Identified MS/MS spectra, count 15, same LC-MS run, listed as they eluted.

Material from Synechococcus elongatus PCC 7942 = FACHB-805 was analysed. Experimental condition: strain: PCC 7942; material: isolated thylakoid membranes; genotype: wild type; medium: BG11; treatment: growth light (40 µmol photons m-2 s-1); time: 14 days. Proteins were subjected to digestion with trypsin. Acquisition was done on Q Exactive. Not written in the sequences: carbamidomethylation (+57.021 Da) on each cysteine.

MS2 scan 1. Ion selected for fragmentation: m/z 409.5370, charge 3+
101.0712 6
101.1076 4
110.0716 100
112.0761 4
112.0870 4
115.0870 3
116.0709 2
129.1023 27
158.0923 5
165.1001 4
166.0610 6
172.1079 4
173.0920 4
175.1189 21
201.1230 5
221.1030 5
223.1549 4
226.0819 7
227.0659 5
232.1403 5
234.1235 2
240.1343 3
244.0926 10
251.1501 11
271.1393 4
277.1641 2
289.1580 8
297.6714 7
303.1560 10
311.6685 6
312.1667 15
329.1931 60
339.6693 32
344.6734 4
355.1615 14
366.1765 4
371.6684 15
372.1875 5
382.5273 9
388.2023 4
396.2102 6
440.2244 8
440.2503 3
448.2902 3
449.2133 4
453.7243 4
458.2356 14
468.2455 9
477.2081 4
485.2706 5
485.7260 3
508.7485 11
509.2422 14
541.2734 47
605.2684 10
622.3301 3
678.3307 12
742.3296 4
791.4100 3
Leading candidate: KQDIHM(ox)EPGR (firm, 99%)
Intensity explained: 76%; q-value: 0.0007; Observed mass: 1225.589 Da
Marked peaks: immonium Q = 101.0712 | a1 = 101.1076 | immonium H = 110.0716 | immonium R-NH3 = 112.0870 | y1-NH3 = 158.0923 | y3^2 = 165.1001 | y1 = 175.1189 | int IH-CO = 223.1549 | y2 = 232.1403 | b2-NH3 = 240.1343 | int QD = 244.0926 | int IH = 251.1501 | b5-NH3^2 = 303.1560 | b5^2 = 311.6685 | y3-NH3 = 312.1667 | y3 = 329.1931 | y6-CH4SO^2 = 339.6693 | b3-NH3 = 355.1615 | int DIH = 366.1765 | y6^2 = 371.6684 | b3 = 372.1875 | parent-CH4SO^3 = 388.2023 | y4-H2O = 440.2244 | y8-CH4SO^2 = 453.7243 | y4 = 458.2356 | b4-NH3 = 468.2455 | y8-NH3^2 = 477.2081 | b4 = 485.2706 | y8^2 = 485.7260 | y5-CH4SO = 541.2734 | y5 = 605.2684 | b5 = 622.3301 | y6-CH4SO = 678.3307 | y6 = 742.3296 | y7-CH4SO = 791.4100

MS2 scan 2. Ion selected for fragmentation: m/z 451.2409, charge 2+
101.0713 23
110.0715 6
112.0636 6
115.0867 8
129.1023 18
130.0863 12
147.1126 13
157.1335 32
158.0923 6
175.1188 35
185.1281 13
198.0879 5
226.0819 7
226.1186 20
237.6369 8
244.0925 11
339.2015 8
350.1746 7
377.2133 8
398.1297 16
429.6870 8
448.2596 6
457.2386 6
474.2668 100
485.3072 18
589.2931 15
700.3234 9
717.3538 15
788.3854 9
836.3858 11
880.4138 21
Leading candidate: LAQDPTTR (firm, 99%)
Intensity explained: 62%; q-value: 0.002; Observed mass: 900.467 Da
Marked peaks: immonium Q = 101.0713 | a2 = 157.1335 | y1-NH3 = 158.0923 | y1 = 175.1188 | b2 = 185.1281 | y4^2 = 237.6369 | int QD = 244.0925 | y6-H2O^2 = 350.1746 | y3 = 377.2133 | y4-NH3 = 457.2386 | y4 = 474.2668 | y5 = 589.2931 | y6-NH3 = 700.3234 | y6 = 717.3538 | y7 = 788.3854

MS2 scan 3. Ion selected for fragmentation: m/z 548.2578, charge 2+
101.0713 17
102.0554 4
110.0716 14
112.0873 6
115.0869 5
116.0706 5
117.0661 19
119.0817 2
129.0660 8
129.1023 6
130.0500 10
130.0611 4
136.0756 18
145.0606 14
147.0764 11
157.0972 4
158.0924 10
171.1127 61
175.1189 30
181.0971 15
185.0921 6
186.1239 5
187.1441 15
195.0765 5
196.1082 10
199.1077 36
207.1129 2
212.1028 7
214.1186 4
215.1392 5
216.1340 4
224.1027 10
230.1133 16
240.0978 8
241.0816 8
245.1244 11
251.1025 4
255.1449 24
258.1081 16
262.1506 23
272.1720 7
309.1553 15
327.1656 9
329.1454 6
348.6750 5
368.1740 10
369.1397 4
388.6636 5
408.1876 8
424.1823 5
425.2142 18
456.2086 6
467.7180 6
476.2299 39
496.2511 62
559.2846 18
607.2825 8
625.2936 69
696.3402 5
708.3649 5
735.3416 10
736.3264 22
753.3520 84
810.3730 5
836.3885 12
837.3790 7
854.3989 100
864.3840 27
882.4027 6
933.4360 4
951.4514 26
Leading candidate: GSPTQEAYSR (firm, 99%)
Intensity explained: 78%; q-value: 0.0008; Observed mass: 1094.501 Da
Marked peaks: immonium Q = 101.0713 | immonium E = 102.0554 | immonium R-NH3 = 112.0873 | a2 = 117.0661 | immonium Y = 136.0756 | b2 = 145.0606 | int SP-CO = 157.0972 | y1-NH3 = 158.0924 | int PT-CO = 171.1127 | y1 = 175.1189 | int PT-H2O = 181.0971 | int SP = 185.0921 | int PT = 199.1077 | int TQ-H2O = 212.1028 | a3 = 214.1186 | b3-H2O = 224.1027 | int TQ = 230.1133 | int QE-H2O = 240.0978 | y2-NH3 = 245.1244 | int YS = 251.1025 | int QE = 258.1081 | y2 = 262.1506 | int PTQ-H2O = 309.1553 | int PTQ = 327.1656 | int QEA = 329.1454 | y6-H2O^2 = 368.1740 | y3-NH3 = 408.1876 | y3 = 425.2142 | int PTQE = 456.2086 | y8-NH3^2 = 467.7180 | y8^2 = 476.2299 | y4 = 496.2511 | y5-H2O = 607.2825 | y5 = 625.2936 | y6-H2O = 735.3416 | y6-NH3 = 736.3264 | y6 = 753.3520 | y7-H2O = 836.3885 | y7-NH3 = 837.3790 | y7 = 854.3989 | y8-H2O = 933.4360 | y8 = 951.4514

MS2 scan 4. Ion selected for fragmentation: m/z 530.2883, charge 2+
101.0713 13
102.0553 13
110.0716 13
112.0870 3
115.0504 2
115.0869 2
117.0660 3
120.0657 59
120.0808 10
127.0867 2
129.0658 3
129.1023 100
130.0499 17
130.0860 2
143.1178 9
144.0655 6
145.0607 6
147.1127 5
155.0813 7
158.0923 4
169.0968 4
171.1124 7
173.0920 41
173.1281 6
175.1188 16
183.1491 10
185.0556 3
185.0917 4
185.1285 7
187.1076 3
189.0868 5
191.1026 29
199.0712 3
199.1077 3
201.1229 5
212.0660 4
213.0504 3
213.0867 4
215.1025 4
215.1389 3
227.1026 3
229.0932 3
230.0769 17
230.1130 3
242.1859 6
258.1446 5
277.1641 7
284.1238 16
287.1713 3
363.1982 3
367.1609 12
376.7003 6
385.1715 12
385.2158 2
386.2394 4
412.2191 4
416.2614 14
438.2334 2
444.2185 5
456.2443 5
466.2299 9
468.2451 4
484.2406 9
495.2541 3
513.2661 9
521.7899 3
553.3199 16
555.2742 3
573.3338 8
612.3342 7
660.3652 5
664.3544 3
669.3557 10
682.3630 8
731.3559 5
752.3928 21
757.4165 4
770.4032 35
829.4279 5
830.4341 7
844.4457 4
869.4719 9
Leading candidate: SGLKPGETVAT (firm, 99%)
Intensity explained: 38%; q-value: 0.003; Observed mass: 1058.562 Da
Marked peaks: y1-H2O = 102.0553 | a2 = 117.0660 | y1 = 120.0657 | b2 = 145.0607 | y2-H2O = 173.0920 | y2 = 191.1026 | b3 = 258.1446 | int PGE = 284.1238 | b8-H2O^2 = 376.7003 | int PGET = 385.1715 | b4 = 386.2394 | int KPGE = 412.2191 | int PGETV = 484.2406 | int PGETVA = 555.2742 | b7 = 669.3557 | b8-H2O = 752.3928 | b8 = 770.4032 | b9 = 869.4719

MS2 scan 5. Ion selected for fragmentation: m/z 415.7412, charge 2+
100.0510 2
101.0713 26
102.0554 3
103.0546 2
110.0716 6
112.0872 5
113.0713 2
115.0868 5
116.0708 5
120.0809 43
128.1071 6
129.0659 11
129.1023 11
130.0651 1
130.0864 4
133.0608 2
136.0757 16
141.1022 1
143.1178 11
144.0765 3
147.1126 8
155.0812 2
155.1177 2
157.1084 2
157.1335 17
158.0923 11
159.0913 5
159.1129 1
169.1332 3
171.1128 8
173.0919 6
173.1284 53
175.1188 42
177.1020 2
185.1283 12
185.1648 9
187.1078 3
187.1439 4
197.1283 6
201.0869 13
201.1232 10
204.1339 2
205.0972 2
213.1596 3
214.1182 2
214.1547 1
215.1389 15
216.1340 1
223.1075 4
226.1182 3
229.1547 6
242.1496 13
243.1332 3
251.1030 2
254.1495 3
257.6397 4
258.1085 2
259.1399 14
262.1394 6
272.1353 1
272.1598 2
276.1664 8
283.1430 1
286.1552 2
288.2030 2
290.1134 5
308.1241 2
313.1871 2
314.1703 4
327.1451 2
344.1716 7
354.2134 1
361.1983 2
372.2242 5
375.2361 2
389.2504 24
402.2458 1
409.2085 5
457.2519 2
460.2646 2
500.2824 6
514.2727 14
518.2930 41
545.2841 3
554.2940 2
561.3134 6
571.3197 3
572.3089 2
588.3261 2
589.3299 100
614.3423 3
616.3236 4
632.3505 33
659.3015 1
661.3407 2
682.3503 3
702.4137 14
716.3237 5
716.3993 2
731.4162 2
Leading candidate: GAIAELTR (firm, 99%)
Intensity explained: 52%; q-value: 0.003; Observed mass: 829.468 Da
Marked peaks: a2 = 101.0713 | immonium E = 102.0554 | immonium R-NH3 = 112.0872 | b2 = 129.0659 | y1-H2O = 157.1084 | int AI-CO = 157.1335 | y1-NH3 = 158.0923 | int AE-CO = 173.0919 | y1 = 175.1188 | int AI = 185.1283 | int LT-CO = 187.1439 | int LT-H2O = 197.1283 | int AE = 201.0869 | a3 = 214.1547 | int LT = 215.1389 | b3 = 242.1496 | int EL = 243.1332 | y2-NH3 = 259.1399 | y2 = 276.1664 | b4 = 313.1871 | int IAE = 314.1703 | y3-NH3 = 372.2242 | y3 = 389.2504 | y4-H2O = 500.2824 | y4 = 518.2930 | y5-H2O = 571.3197 | y5-NH3 = 572.3089 | y5 = 589.3299 | y6 = 702.4137

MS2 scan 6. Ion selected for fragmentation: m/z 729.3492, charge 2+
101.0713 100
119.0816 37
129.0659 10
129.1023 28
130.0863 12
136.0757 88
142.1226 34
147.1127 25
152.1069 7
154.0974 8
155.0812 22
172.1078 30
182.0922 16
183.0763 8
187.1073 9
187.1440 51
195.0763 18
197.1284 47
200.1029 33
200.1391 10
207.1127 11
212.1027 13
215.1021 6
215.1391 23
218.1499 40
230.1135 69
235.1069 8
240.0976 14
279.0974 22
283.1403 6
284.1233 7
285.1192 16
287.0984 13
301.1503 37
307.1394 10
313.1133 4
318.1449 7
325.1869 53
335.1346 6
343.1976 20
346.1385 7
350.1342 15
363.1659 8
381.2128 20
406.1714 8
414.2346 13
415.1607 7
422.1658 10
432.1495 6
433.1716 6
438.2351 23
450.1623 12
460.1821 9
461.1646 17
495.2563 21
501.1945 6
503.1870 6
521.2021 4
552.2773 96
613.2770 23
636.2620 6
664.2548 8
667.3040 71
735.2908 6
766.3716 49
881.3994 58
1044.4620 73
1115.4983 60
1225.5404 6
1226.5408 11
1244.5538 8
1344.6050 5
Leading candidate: ITQAYDVDGGGYAK (firm, 99%)
Intensity explained: 79%; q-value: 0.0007; Observed mass: 1456.684 Da
Marked peaks: immonium Q = 101.0713 | y1-H2O = 129.1023 | y1-NH3 = 130.0863 | immonium Y = 136.0757 | y1 = 147.1127 | int QA-CO = 172.1078 | int DV-CO = 187.1073 | a2 = 187.1440 | b2-H2O = 197.1284 | int QA = 200.1029 | y2-H2O = 200.1391 | int AY-CO = 207.1127 | int TQ-H2O = 212.1027 | int DV = 215.1021 | b2 = 215.1391 | y2 = 218.1499 | int TQ = 230.1135 | int AY = 235.1069 | int YD = 279.0974 | int TQA-H2O = 283.1403 | int DGGG = 287.0984 | int TQA = 301.1503 | b3-H2O = 325.1869 | int GGGY = 335.1346 | b3 = 343.1976 | int AYD = 350.1342 | int QAY = 363.1659 | y3 = 381.2128 | b4 = 414.2346 | y4 = 438.2351 | y5 = 495.2563 | y6 = 552.2773 | y12-H2O^2 = 613.2770 | y7 = 667.3040 | y8 = 766.3716 | y9 = 881.3994 | y10 = 1044.4620 | y11 = 1115.4983 | y12-H2O = 1225.5404 | y12-NH3 = 1226.5408 | y13 = 1344.6050

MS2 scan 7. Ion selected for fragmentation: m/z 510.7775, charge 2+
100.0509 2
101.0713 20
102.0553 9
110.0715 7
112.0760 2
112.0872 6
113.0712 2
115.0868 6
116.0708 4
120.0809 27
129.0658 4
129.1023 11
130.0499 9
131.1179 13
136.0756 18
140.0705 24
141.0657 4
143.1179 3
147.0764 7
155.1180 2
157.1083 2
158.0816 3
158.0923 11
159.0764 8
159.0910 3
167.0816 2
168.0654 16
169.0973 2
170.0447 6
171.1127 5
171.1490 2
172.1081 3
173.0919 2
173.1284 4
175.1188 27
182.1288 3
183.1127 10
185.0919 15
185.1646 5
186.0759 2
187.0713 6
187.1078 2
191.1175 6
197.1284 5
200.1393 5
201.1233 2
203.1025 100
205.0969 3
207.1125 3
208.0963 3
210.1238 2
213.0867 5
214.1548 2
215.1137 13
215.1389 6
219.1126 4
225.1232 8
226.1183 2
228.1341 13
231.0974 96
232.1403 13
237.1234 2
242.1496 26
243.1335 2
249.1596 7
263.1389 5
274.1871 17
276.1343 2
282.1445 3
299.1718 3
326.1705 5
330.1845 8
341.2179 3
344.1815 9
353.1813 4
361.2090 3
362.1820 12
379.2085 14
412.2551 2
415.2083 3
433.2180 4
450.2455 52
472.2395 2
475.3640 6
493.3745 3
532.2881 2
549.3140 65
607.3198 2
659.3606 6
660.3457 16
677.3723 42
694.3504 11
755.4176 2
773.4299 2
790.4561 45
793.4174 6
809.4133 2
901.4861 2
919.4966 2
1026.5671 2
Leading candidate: TELQVAFGR (firm, 99%)
Intensity explained: 69%; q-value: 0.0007; Observed mass: 1019.540 Da
Marked peaks: immonium Q = 101.0713 | immonium E = 102.0553 | immonium R-NH3 = 112.0872 | immonium F = 120.0809 | int VA-CO = 143.1179 | y1-H2O = 157.1083 | y1-NH3 = 158.0923 | int VA = 171.1127 | y1 = 175.1188 | int AF-CO = 191.1175 | int QV-CO = 200.1393 | a2 = 203.1025 | int FG = 205.0969 | b2-H2O = 213.0867 | int LQ-CO = 214.1548 | y2-NH3 = 215.1137 | int EL-CO = 215.1389 | int AF = 219.1126 | int EL-H2O = 225.1232 | int QV = 228.1341 | b2 = 231.0974 | y2 = 232.1403 | int LQ = 242.1496 | int EL = 243.1335 | int AFG = 276.1343 | int QVA = 299.1718 | b3-H2O = 326.1705 | int LQV = 341.2179 | b3 = 344.1815 | y3-NH3 = 362.1820 | y3 = 379.2085 | int LQVA = 412.2551 | y4-NH3 = 433.2180 | y4 = 450.2455 | b4 = 472.2395 | y5-NH3 = 532.2881 | y5 = 549.3140 | y6-NH3 = 660.3457 | y6 = 677.3723 | y7-NH3 = 773.4299 | y7 = 790.4561 | y8-H2O = 901.4861 | y8 = 919.4966

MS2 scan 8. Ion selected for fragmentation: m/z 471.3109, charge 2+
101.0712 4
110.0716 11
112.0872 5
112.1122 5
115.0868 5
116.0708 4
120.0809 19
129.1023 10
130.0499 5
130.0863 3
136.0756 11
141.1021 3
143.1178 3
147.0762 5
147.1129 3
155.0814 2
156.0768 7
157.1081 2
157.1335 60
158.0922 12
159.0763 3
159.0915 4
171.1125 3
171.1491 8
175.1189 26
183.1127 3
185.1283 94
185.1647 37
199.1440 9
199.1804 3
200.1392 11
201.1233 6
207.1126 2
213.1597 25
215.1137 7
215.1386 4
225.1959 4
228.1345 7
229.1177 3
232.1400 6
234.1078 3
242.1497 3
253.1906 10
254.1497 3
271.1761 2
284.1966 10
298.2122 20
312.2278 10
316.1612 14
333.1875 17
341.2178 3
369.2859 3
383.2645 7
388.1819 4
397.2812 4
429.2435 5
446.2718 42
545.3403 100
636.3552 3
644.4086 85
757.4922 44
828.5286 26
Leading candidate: IAIVVLTGR (firm, 99%)
Intensity explained: 80%; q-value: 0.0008; Observed mass: 940.607 Da
Marked peaks: immonium R-NH3 = 112.0872 | y1-H2O = 157.1081 | a2 = 157.1335 | y1-NH3 = 158.0922 | int TG = 159.0763 | int VV-CO = 171.1491 | y1 = 175.1189 | b2 = 185.1283 | int IV-CO = 185.1647 | int VV = 199.1440 | int IV = 213.1597 | y2-NH3 = 215.1137 | int LT = 215.1386 | y2 = 232.1400 | int AIV = 284.1966 | b3 = 298.2122 | int IVV = 312.2278 | y3-NH3 = 316.1612 | y3 = 333.1875 | a4 = 369.2859 | int AIVV = 383.2645 | b4 = 397.2812 | y4-NH3 = 429.2435 | y4 = 446.2718 | y5 = 545.3403 | y6 = 644.4086 | y7 = 757.4922 | y8 = 828.5286

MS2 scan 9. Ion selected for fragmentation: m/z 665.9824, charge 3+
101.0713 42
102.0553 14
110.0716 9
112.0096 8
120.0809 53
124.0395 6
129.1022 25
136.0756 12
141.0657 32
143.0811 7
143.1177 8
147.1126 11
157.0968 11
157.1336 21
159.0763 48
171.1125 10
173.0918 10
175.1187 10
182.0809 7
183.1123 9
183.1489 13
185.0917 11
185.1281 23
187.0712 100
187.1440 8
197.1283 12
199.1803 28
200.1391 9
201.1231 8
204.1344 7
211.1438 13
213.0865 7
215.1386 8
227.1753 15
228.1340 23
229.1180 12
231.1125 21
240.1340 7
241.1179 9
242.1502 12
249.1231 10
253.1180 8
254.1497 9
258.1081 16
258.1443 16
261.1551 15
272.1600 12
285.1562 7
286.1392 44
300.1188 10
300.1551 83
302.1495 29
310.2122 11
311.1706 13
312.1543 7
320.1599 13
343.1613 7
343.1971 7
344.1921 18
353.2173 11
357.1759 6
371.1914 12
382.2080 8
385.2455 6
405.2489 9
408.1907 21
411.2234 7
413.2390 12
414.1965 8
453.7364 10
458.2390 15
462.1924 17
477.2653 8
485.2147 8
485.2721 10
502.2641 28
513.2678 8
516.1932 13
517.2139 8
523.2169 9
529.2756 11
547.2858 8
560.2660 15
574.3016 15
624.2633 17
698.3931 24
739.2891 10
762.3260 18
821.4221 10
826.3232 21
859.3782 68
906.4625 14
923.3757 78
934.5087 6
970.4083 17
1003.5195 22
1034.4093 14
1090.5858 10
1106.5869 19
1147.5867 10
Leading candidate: GEVAGVFTAIQPSDTDM(ox)GGK (firm, 99%)
Intensity explained: 53%; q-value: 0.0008; Observed mass: 1994.925 Da
Marked peaks: immonium Q = 101.0713 | immonium E = 102.0553 | immonium F = 120.0809 | y1-H2O = 129.1022 | y1 = 147.1126 | a2 = 159.0763 | b2 = 187.0712 | y2 = 204.1344 | int VAG = 228.1340 | a3 = 258.1443 | y3 = 261.1551 | b3 = 286.1392 | int PSD = 300.1188 | int EVA = 300.1551 | int FTA-H2O = 302.1495 | int FTA = 320.1599 | y4-CH4SO = 344.1921 | b4 = 357.1759 | y4 = 408.1907 | b5 = 414.1965 | y9^2 = 462.1924 | a6 = 485.2721 | b6 = 513.2678 | int PSDTD = 516.1932 | y10-H2O^2 = 517.2139 | y5 = 523.2169 | y6-CH4SO = 560.2660 | y6 = 624.2633 | y7 = 739.2891 | y8-CH4SO = 762.3260 | y8 = 826.3232 | y9-CH4SO = 859.3782 | y9 = 923.3757 | y10-NH3 = 1034.4093

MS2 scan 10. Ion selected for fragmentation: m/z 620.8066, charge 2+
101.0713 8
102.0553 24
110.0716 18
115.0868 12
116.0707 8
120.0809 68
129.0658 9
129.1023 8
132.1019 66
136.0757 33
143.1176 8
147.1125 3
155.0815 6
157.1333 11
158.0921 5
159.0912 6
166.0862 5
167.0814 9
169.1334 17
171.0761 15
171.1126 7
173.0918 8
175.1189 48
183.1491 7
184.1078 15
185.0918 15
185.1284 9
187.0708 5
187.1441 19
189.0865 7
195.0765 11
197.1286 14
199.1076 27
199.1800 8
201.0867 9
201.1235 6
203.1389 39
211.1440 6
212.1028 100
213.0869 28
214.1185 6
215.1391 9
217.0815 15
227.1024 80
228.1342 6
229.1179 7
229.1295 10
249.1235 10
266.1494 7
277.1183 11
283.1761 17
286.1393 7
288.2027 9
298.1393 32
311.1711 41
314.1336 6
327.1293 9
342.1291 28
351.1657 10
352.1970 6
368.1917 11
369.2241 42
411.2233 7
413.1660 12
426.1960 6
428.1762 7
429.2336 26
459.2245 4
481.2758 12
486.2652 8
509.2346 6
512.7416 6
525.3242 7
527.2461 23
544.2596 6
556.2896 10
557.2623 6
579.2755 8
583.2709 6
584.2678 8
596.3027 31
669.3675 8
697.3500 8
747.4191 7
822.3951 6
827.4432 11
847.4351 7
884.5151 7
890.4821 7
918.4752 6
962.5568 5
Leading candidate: TDPNVGLDPEAL (firm, 99%)
Intensity explained: 19%; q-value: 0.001; Observed mass: 1239.599 Da
Marked peaks: immonium E = 102.0553 | y1 = 132.1019 | y2-H2O = 185.1284 | a2 = 189.0865 | y2 = 203.1389 | b2 = 217.0815 | a3 = 286.1393 | b3 = 314.1336 | y4-H2O = 411.2233 | b4 = 428.1762 | y4 = 429.2336 | b5-H2O = 509.2346 | b5 = 527.2461 | y5 = 544.2596 | b6 = 584.2678 | b7 = 697.3500

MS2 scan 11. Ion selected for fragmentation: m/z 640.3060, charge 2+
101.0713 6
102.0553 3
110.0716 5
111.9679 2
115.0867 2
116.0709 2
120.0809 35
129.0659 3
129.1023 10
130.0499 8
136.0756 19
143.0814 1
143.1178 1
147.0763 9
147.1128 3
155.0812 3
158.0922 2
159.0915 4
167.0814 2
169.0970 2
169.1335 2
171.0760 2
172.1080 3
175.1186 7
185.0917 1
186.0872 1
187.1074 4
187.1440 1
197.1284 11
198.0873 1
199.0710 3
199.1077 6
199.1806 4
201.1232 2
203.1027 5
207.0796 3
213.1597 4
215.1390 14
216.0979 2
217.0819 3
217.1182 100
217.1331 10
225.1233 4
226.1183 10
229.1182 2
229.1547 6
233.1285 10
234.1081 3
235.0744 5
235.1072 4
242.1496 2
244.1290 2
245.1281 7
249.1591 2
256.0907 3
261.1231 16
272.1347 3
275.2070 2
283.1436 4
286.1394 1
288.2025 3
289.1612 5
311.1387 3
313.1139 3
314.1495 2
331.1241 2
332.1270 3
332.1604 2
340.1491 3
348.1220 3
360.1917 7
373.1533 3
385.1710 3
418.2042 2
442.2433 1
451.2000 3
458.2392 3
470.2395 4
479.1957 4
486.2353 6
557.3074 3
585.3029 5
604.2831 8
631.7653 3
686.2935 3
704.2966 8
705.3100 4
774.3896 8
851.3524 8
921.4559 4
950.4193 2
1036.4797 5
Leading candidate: EIDFGIWENR at M+1 (good, 90%)
Intensity explained: 21%; Observed mass: 1278.597 Da (M+1 peak)
Marked peaks: a1 = 102.0553 | immonium F = 120.0809 | y1-NH3 = 158.0922 | immonium W = 159.0915 | y1 = 175.1186 | a2 = 215.1390 | b2-H2O = 225.1233 | y2-NH3 = 272.1347 | y2 = 289.1612 | b3-H2O = 340.1491 | y3 = 418.2042 | int GIWE = 486.2353 | y4 = 604.2831 | y6 = 774.3896 | y7 = 921.4559 | y8 = 1036.4797

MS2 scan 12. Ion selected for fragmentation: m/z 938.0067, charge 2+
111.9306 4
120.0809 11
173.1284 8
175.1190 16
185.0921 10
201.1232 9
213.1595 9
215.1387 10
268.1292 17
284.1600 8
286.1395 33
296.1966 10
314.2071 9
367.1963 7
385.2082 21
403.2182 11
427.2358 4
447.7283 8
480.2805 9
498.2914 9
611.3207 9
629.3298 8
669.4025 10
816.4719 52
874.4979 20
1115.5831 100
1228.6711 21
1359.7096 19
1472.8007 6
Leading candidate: TTTVLMLPSDFPVLANR (good, 90%)
Intensity explained: 79%; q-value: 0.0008; Observed mass: 1873.999 Da
Marked peaks: immonium F = 120.0809 | int TV-CO = 173.1284 | y1 = 175.1190 | b2-H2O = 185.0921 | int TV = 201.1232 | int VL = 213.1595 | b3-H2O = 286.1395 | int TVL-H2O = 296.1966 | int TVL = 314.2071 | b4-H2O = 385.2082 | b4 = 403.2182 | b5-H2O = 498.2914 | b6-H2O = 629.3298 | y6 = 669.4025 | y7 = 816.4719 | y10 = 1115.5831 | y11 = 1228.6711 | y12 = 1359.7096 | y13 = 1472.8007

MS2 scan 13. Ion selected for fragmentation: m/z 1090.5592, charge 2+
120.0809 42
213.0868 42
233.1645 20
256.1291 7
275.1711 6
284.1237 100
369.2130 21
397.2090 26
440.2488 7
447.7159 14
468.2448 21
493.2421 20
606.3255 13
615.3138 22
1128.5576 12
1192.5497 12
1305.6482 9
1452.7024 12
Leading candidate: FIPDALAFLDTNQQLAM(ox)QK (good, 90%)
Intensity explained: 78%; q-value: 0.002; Observed mass: 2179.104 Da
Marked peaks: immonium F = 120.0809 | a2 = 233.1645 | y2 = 275.1711 | int PDA = 284.1237 | int IPDA = 397.2090 | int PDALA = 468.2448 | y4 = 493.2421 | y5 = 606.3255 | int PDALAF = 615.3138 | y10-CH4SO = 1128.5576 | y10 = 1192.5497 | y11 = 1305.6482 | y12 = 1452.7024

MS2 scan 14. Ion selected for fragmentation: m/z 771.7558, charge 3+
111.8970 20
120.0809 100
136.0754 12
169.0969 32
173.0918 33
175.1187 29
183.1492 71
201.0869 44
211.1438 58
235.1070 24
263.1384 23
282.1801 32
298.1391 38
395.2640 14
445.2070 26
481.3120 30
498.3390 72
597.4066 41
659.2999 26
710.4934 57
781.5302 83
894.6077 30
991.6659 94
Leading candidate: AETPAEFVDFSQPLAIVPILR (good, 90%)
Intensity explained: 94%; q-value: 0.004; Observed mass: 2312.246 Da
Marked peaks: immonium F = 120.0809 | int PA = 169.0969 | a2 = 173.0918 | y1 = 175.1187 | int PL-CO = 183.1492 | b2 = 201.0869 | int PL = 211.1438 | int FS = 235.1070 | int PLA = 282.1801 | int PAE = 298.1391 | int PLAI = 395.2640 | int PAEF = 445.2070 | y4-NH3 = 481.3120 | y4 = 498.3390 | y5 = 597.4066 | int PAEFVD = 659.2999 | y6 = 710.4934 | y7 = 781.5302 | y8 = 894.6077 | y9 = 991.6659

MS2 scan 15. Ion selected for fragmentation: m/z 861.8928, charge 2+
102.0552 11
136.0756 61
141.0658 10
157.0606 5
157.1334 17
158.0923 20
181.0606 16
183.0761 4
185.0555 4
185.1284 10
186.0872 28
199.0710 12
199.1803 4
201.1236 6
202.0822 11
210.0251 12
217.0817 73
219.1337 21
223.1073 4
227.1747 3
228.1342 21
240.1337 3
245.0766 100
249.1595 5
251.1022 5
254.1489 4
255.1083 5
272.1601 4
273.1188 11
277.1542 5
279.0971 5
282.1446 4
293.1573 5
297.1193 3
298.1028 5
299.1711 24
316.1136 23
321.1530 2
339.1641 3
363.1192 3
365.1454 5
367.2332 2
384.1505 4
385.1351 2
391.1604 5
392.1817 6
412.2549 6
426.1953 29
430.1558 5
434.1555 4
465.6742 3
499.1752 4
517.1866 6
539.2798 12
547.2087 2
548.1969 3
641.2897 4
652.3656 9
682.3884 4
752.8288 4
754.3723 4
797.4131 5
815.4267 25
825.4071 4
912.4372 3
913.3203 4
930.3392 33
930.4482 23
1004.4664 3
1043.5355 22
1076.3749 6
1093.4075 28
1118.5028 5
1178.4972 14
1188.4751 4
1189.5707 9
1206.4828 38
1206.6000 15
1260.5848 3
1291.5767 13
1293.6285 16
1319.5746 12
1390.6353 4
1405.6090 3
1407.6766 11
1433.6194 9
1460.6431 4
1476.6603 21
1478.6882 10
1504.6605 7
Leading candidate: DEANSYIDYLINALS with a sodium ion in place of a proton (+21.982 Da) (unlocalised) (good, 90%)
Observed mass: 1721.771 Da
Marked peaks: immonium E = 102.0552 | immonium Y = 136.0756 | int AL-CO = 157.1334 | int AN-CO = 158.0923 | int AL = 185.1284 | int AN = 186.0872 | int LI-CO = 199.1803 | y2-H2O = 201.1236 | int NS = 202.0822 | a2 = 217.0817 | y2 = 219.1337 | int SY-CO = 223.1073 | int LI = 227.1747 | int IN = 228.1342 | b2 = 245.0766 | int YI-CO = 249.1595 | int SY = 251.1022 | int ANS-H2O = 255.1083 | y3-H2O = 272.1601 | int ANS = 273.1188 | int YI = 277.1542 | b3-H2O = 298.1028 | int INA = 299.1711 | b3 = 316.1136 | int NSY = 365.1454 | int LINA = 412.2549 | b4 = 430.1558 | b5-H2O = 499.1752 | b5 = 517.1866 | y8-H2O = 912.4372 | b8-NH3 = 913.3203 | b8 = 930.3392 | y8 = 930.4482 | y9 = 1043.5355 | b9-NH3 = 1076.3749 | b9 = 1093.4075 | a10 = 1178.4972 | b10-H2O = 1188.4751 | y10-NH3 = 1189.5707 | b10 = 1206.4828 | y10 = 1206.6000 | a11 = 1291.5767 | y11 = 1293.6285 | b11 = 1319.5746 | y12-NH3 = 1390.6353 | y12 = 1407.6766 | b12 = 1433.6194 | a13 = 1476.6603 | b13 = 1504.6605